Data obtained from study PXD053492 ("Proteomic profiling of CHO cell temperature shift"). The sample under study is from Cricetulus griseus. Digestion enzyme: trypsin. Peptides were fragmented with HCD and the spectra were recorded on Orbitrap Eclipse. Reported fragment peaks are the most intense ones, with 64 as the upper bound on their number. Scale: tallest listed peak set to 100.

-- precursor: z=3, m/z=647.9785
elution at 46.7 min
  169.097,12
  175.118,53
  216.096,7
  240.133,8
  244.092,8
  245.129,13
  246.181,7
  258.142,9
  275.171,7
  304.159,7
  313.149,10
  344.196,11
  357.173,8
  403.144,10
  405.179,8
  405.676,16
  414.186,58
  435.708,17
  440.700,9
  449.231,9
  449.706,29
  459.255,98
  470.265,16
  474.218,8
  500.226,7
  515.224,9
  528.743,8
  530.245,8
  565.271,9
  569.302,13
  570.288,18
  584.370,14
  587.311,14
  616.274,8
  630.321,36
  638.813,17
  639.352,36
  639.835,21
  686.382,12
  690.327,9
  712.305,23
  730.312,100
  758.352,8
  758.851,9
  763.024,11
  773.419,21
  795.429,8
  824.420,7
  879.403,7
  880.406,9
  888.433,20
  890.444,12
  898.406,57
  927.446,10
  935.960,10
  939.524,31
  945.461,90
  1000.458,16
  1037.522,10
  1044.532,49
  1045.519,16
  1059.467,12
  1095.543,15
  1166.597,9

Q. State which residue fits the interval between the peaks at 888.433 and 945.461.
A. A difference of 57.028 is observed; it matches glycine (G), residue mass 57.021.

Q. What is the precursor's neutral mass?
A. The value is 1940.914 Da, the product of (m/z − 1.00728) and 3.

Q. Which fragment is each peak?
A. 275.171 [y2 +QK], 459.255 [y4 +PS], 587.311 [y5 +Q], 686.382 [y6 +V], 773.419 [y7 +S], 888.433 [y8 +D], 945.461 [y9 +G], 1044.532 [y10 +V], 515.224 [b4], 616.274 [b5 +T], 730.312 [b6 +N], 414.186 [b7++ +P], 898.406 [b8 +A], 449.706 [b8++], 258.142 [y2-NH3], 344.196 [y3-H2O], 569.302 [y5-H2O], 570.288 [y5-NH3], 927.446 [y9-H2O], 712.305 [b6-H2O], 405.179 [b7-H2O++], 405.676 [b7-NH3++], 880.406 [b8-H2O], 440.700 [b8-H2O++], 169.097 [internal PA], 216.096 [internal TN], 313.149 [internal TNP], 500.226 [internal HFTN]

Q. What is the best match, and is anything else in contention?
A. TEHFTNPAVGDSVQPSQK (high)

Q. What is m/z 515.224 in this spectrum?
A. The identity of the m/z 515.224 peak is b4: the first 4 residues (TEHF), charge 1+.